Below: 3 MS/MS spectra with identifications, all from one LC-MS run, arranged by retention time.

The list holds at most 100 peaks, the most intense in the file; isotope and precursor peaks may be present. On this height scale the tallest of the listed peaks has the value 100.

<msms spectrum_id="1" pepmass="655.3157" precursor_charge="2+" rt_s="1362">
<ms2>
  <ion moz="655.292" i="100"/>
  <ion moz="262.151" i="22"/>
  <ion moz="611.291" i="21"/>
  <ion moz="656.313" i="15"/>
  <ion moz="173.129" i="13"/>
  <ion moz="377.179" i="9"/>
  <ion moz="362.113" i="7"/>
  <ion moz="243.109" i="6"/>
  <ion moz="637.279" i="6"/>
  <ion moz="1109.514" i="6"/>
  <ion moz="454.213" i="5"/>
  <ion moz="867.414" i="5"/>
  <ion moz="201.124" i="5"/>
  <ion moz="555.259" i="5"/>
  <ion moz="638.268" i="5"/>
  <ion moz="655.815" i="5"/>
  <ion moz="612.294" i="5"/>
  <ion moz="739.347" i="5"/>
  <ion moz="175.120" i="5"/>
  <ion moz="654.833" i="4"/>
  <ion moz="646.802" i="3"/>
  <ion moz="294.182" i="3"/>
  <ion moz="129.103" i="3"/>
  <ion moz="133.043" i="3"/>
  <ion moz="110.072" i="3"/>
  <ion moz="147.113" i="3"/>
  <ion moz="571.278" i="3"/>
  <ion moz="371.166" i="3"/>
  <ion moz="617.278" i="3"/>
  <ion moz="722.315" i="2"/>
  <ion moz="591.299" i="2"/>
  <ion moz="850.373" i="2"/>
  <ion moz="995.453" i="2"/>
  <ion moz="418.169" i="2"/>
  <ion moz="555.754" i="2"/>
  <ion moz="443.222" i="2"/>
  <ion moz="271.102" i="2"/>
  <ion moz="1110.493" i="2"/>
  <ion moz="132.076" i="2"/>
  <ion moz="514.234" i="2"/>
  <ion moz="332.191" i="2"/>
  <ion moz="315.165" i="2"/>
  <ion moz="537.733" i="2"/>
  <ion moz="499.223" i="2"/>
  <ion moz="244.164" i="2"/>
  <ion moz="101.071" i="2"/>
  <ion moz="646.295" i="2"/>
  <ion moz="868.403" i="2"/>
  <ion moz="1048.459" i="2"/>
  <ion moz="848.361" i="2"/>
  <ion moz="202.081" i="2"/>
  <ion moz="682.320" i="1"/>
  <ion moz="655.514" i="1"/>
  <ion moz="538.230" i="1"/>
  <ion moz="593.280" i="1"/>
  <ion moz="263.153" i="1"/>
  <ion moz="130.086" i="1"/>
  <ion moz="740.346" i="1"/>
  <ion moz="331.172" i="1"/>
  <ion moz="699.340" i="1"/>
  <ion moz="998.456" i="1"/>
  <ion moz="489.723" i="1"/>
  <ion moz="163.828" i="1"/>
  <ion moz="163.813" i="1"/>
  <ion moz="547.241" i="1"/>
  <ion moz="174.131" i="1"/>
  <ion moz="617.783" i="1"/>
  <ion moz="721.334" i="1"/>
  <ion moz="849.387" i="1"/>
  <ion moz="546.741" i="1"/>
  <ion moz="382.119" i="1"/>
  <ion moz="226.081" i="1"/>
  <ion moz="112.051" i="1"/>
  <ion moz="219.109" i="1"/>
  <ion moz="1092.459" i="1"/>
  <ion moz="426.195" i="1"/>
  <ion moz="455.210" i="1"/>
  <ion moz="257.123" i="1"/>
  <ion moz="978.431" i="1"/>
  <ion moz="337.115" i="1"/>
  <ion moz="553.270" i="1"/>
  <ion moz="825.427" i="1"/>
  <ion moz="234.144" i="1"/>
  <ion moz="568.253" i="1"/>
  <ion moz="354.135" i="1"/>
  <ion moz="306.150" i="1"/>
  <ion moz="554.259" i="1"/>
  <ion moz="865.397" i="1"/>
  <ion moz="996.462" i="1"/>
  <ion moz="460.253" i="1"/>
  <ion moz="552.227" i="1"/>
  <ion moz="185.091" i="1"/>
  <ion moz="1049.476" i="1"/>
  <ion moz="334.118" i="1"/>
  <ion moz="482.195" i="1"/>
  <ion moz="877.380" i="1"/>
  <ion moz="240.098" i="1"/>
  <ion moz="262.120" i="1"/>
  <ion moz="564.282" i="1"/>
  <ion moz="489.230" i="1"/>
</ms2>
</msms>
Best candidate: SINQQQPHN[+0.9840]SR (high)
Ion assignments: 175.120 [y1+] | 262.151 [y2+] | 377.179 [y3+] | 514.234 [y4+] | 611.291 [y5+] | 306.150 [y5++] | 739.347 [y6+] | 867.414 [y7+] | 995.453 [y8+] | 1109.514 [y9+] | 555.259 [y9++] | 201.124 [b2+] | 315.165 [b3+] | 443.222 [b4+] | 571.278 [b5+] | 699.340 [b6+] | 568.253 [b10++] | 593.280 [y5-H2O+] | 721.334 [y6-H2O+] | 722.315 [y6-NH3+] | 849.387 [y7-H2O+] | 850.373 [y7-NH3+] | 978.431 [y8-NH3+] | 489.230 [y8-H2O++] | 489.723 [y8-NH3++] | 546.741 [y9-NH3++] | 426.195 [b4-NH3+] | 553.270 [b5-H2O+] | 554.259 [b5-NH3+] | 682.320 [b6-NH3+] | 173.129 [a2+] | 646.802 [p-NH3++] | 243.109 [int NQ] | 257.123 [int QQ] | 371.166 [int NQQ] | 499.223 [int NQQQ] | 101.071 [Q immonium] | 110.072 [H immonium] | 174.131 [a2+ isotope] | 263.153 [y2+ isotope] | 547.241 [y9-NH3++ isotope] | 612.294 [y5+ isotope] | 740.346 [y6+ isotope] | 996.462 [y8+ isotope]

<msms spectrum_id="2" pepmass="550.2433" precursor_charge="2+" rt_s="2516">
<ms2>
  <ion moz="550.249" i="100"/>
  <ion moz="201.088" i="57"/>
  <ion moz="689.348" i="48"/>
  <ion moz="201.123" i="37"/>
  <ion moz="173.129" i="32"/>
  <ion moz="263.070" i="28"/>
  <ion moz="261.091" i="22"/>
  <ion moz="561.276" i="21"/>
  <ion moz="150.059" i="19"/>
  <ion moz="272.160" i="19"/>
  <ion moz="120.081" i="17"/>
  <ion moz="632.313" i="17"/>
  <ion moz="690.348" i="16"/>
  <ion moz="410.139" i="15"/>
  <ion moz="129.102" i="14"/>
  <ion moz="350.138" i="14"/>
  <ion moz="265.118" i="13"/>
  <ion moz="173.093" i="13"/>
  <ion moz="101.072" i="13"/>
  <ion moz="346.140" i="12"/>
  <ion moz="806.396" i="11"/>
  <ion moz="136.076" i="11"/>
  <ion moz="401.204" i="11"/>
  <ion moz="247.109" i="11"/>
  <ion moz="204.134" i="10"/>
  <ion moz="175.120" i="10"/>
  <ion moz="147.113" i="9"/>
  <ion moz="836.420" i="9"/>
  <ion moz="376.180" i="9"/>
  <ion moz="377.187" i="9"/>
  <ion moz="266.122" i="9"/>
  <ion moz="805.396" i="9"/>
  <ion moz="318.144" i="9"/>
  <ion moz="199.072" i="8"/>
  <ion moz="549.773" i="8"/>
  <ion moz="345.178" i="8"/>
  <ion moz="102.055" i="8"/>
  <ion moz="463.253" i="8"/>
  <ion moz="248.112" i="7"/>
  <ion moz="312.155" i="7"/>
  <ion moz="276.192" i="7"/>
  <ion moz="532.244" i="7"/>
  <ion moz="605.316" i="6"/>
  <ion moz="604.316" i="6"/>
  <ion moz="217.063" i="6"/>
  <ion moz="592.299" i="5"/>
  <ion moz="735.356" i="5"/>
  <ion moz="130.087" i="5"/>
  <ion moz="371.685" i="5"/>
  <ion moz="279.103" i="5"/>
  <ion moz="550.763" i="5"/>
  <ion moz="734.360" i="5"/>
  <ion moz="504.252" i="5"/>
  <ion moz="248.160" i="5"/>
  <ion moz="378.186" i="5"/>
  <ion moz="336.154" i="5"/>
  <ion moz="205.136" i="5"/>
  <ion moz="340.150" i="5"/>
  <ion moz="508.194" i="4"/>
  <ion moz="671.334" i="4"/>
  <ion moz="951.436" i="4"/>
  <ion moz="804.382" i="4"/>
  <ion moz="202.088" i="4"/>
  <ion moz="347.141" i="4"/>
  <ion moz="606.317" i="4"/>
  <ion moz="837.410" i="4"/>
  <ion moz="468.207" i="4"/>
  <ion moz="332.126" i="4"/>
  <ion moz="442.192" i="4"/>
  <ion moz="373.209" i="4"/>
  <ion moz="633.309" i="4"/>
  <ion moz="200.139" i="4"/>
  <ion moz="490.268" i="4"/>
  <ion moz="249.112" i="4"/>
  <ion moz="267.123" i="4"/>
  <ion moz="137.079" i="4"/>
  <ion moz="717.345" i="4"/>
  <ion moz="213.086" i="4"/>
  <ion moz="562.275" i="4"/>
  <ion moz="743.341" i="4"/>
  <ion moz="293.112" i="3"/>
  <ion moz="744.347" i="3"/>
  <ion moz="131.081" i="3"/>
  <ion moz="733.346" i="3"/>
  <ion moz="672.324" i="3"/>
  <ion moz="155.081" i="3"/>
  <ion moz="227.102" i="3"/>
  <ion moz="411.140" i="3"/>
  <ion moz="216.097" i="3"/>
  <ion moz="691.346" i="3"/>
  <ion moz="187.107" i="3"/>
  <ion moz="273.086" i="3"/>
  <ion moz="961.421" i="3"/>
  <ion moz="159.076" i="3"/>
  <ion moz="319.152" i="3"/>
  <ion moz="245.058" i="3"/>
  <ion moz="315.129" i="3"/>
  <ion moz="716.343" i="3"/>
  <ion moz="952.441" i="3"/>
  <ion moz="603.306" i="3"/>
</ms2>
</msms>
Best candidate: M[+15.9949]DFPESQTK selected as M+1 (high)
Ion assignments: 147.113 [y1+] | 248.160 [y2+] | 463.253 [y4+] | 592.299 [y5+] | 689.348 [y6+] | 345.178 [y6++] | 836.420 [y7+] | 951.436 [y8+] | 263.070 [b2+] | 410.139 [b3+] | 129.102 [y1-H2O+] | 130.087 [y1-NH3+] | 671.334 [y6-H2O+] | 672.324 [y6-NH3+] | 199.072 [b2-CH4SO+] | 245.058 [b2-H2O+] | 346.140 [b3-CH4SO+] | 442.192 [int PESQ] | 101.072 [Q immonium] | 102.055 [E immonium] | 120.081 [F immonium] | 347.141 [b3-CH4SO+ isotope] | 411.140 [b3+ isotope] | 690.348 [y6+ isotope] | 691.346 [y6+ 2nd isotope] | 952.441 [y8+ isotope]

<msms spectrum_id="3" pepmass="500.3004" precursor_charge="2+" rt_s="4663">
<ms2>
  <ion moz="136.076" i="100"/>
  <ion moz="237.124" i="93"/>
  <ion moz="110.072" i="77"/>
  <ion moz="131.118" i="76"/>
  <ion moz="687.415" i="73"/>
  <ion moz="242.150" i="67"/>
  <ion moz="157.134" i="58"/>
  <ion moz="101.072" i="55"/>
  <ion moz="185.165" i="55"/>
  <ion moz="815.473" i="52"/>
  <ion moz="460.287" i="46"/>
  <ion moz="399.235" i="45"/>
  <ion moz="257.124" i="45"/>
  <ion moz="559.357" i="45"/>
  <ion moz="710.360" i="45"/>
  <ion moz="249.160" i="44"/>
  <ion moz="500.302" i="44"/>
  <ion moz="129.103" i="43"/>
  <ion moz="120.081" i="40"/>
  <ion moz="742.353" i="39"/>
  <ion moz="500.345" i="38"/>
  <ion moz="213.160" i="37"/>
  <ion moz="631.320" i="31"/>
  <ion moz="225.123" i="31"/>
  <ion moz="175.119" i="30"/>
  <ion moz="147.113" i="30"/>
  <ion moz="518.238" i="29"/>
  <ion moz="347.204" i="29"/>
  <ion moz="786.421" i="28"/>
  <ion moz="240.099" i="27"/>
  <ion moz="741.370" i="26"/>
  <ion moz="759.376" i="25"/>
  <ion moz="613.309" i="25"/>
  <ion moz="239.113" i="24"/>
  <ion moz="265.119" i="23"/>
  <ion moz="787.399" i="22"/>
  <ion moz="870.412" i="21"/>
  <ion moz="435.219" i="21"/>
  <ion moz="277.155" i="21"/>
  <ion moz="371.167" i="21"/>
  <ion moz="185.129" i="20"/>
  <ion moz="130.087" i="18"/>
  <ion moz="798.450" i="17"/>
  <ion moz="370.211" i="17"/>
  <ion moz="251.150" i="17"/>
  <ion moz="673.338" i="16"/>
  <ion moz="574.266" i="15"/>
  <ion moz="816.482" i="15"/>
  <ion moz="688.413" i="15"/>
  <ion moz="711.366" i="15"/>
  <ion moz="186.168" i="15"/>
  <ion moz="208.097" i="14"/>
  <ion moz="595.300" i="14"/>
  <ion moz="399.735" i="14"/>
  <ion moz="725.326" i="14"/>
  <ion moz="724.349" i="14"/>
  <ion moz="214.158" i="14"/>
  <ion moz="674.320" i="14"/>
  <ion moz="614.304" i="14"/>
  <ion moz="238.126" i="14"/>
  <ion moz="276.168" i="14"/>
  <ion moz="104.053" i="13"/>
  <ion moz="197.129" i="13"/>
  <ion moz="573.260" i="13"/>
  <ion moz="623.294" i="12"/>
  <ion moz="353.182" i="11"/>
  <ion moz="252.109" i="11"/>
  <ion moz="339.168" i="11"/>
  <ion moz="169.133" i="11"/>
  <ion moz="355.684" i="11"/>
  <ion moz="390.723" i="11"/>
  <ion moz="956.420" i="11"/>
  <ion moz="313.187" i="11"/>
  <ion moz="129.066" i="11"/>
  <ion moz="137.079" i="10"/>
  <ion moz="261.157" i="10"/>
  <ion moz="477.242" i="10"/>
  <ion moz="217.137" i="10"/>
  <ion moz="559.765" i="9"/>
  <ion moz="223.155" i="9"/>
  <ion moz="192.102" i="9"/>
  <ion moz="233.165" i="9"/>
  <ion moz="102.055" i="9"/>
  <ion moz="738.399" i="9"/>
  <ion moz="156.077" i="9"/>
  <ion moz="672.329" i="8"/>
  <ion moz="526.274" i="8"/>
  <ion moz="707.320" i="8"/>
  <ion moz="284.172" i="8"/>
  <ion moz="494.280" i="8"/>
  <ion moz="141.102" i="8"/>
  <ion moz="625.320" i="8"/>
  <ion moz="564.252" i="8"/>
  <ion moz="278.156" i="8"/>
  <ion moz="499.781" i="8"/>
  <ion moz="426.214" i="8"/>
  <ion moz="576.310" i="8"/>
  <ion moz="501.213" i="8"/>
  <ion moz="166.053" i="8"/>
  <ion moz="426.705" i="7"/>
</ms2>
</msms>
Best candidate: ALQQVLATR (high)
Ion assignments: 175.119 [y1+] | 276.168 [y2+] | 347.204 [y3+] | 460.287 [y4+] | 559.357 [y5+] | 687.415 [y6+] | 815.473 [y7+] | 185.129 [b2+] | 313.187 [b3+] | 798.450 [y7-NH3+] | 399.235 [y7-H2O++] | 157.134 [a2+] | 500.302 [p++] | 101.072 [Q immonium] | 399.735 [y7-H2O++ isotope] | 688.413 [y6+ isotope] | 816.482 [y7+ isotope]

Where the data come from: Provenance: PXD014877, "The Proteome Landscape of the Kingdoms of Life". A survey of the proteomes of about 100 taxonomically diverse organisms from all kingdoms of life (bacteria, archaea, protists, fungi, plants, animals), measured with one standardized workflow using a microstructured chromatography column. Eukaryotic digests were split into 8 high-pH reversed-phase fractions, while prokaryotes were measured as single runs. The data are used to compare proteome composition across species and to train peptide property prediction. Conditions of this sample: organism: Gallus gallus; fraction: high-pH fraction 7. For digestion, trypsin was used. Instrument used: Q Exactive. Fragmentation used: HCD.